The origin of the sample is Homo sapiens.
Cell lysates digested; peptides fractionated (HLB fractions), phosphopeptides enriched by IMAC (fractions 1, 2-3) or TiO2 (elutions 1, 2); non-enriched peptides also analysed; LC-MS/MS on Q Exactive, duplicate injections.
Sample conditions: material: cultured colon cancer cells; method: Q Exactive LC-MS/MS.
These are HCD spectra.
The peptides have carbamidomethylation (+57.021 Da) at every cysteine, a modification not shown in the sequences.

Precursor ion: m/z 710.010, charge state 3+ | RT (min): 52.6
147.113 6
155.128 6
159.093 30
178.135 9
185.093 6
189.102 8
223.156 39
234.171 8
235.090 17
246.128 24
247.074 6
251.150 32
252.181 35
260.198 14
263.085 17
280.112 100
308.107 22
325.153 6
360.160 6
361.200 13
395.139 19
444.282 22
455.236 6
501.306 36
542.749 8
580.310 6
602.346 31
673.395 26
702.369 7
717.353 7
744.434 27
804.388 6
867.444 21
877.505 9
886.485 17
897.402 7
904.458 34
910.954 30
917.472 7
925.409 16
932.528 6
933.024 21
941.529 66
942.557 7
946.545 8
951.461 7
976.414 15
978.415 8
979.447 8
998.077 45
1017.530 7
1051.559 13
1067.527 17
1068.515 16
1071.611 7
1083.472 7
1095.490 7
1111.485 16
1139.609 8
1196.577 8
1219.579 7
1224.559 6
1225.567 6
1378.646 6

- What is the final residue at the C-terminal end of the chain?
  Lysine (K)

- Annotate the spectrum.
  a2: 280.112
y5: 501.306
y9: 904.458
y6: 602.346
y16²⁺: 910.954
W immonium: 159.093
y8: 744.434
y7: 673.395
y4: 444.282
b2: 308.107
y15²⁺: 867.444
b3: 395.139
b8: 1111.485
b7: 925.409
y2: 260.198
a9: 1196.577
int PNRYW: 717.353
a7: 897.402
y10: 1017.530
b9 iso1: 1225.567
int SP: 185.093
y1: 147.113
int SPNR: 455.236
b9: 1224.559

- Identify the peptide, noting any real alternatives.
  1. CFSPNRYWLCAATGPSIK (99%)

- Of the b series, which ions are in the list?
  b2, b3, b7, b8 and b9.

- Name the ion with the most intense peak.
  The peak at m/z 280.112 comes from a2, that is, the first 2 residues (CF), charge 1+, minus CO.